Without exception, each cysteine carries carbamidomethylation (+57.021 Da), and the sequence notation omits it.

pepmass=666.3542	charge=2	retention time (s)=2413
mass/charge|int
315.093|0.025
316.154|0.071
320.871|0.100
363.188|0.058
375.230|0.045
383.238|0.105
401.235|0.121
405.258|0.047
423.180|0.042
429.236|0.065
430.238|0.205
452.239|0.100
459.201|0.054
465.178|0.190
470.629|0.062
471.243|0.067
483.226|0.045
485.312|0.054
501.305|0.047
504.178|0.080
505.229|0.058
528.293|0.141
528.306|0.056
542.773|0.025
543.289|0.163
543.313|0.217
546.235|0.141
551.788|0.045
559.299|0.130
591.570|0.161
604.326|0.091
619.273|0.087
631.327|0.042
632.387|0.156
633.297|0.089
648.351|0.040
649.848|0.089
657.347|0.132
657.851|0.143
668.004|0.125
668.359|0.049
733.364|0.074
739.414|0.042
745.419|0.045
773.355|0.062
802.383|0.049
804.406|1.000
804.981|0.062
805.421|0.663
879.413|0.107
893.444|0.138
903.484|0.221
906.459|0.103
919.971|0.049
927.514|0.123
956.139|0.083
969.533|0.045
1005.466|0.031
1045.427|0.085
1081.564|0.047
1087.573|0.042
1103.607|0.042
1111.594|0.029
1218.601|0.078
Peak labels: 363.188 -> y3, 604.326 -> y5, 733.364 -> y6, 804.406 -> y7, 903.484 -> y8, 452.239 -> y8^2, 1103.607 -> y10, 1218.601 -> y11, 316.154 -> b3, 429.236 -> b4, 528.306 -> b5, 969.533 -> b9, 543.289 -> y10-H2O^2, 657.347 -> prec-H2O^2, 657.851 -> prec-NH3^2
Best candidate: LDSLVAEQLQ[Deamidated]SK
Posterior probability: 90%
Alternative assignments: none found
Modifications: deamidation on Q10; Precursor error: -3.1 ppm; Backbone bonds with an ion: 8 of 11; Protein: Fc gamma binding protein (FCGBP, A0AAA9SGY6); Residues: 1050-1061; Organism: Bos taurus; Neutral mass: 1330.694 Da; Residues the ladder does not order: Q8-L9, Q10-K12

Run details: organism=Bos taurus. The sample: material: feces; setting: rewilded free-ranging herd, forest and coastal foraging; extract: microbial cell protein, in-gel tryptic digest. Enzyme used for proteolysis: trypsin. The measurements were made on timsTOF Pro.